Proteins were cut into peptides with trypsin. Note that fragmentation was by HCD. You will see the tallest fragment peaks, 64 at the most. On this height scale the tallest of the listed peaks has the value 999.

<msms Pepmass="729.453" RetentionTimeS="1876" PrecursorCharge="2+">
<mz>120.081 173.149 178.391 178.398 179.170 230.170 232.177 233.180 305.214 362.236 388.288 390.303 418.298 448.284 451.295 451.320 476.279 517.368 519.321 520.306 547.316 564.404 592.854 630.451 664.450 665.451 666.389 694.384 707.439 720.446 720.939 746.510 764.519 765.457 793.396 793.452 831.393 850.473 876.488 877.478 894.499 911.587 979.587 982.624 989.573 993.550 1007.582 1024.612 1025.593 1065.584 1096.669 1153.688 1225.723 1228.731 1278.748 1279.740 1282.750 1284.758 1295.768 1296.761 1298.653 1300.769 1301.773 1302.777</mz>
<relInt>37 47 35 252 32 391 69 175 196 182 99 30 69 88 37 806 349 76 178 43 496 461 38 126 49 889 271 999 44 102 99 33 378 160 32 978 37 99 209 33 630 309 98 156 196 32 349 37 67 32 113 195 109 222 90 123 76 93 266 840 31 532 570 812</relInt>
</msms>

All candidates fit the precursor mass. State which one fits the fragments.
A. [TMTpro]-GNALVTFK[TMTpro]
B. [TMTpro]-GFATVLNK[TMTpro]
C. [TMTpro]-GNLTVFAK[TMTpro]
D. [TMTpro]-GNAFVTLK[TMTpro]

D
Number of matched b and y ions: 8 for A, 4 for B, 6 for C and 14 for D.

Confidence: confident, 99%
Labelled peaks: y1 = 451.320, y2 = 564.404, y3 = 665.451, y4 = 764.519, y5 = 911.587, y6 = 982.624, y7 = 1096.669, b1 = 362.236, b2 = 476.279, b3 = 547.316, b4 = 694.384, b5 = 793.452, b6 = 894.499, b7 = 1007.582, y4-H2O = 746.510, b6-H2O = 876.488, b6-NH3 = 877.478, b7-H2O = 989.573, a2 = 448.284, a3 = 519.321, a4 = 666.389, a5 = 765.457, a7 = 979.587, prec-H2O 2+ = 720.446, prec-NH3 2+ = 720.939, immonium F = 120.081, cleaved tag = 305.214